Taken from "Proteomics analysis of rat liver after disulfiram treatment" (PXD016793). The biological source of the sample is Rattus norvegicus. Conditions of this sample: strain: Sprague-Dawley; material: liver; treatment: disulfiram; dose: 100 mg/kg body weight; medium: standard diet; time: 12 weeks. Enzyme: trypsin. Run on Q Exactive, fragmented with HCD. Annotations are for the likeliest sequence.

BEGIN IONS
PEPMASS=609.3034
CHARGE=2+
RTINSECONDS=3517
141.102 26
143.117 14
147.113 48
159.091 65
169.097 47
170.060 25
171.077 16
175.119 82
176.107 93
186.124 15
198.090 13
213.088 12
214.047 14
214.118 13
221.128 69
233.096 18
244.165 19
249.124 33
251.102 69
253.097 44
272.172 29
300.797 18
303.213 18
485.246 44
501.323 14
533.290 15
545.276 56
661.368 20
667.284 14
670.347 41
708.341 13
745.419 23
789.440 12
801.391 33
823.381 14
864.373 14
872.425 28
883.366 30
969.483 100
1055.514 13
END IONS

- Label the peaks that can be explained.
  147.113 = y1 +K | 533.290 = y5 | 670.347 = y6 +H | 801.391 = y7 +M | 872.425 = y8 +A | 969.483 = y9 +P | 485.246 = y9++ | 249.124 = b2 +FT | 221.128 = a2

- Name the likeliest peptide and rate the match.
  FTPAMHASLDK
Match confidence: confident

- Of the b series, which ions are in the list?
  b2.

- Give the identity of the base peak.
  m/z 969.483 corresponds to y9, i.e. the last 9 residues (PAMHASLDK), charge 1+.

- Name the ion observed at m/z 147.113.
  mz=147.113; ion=y1; description=the last residue (K), charge 1+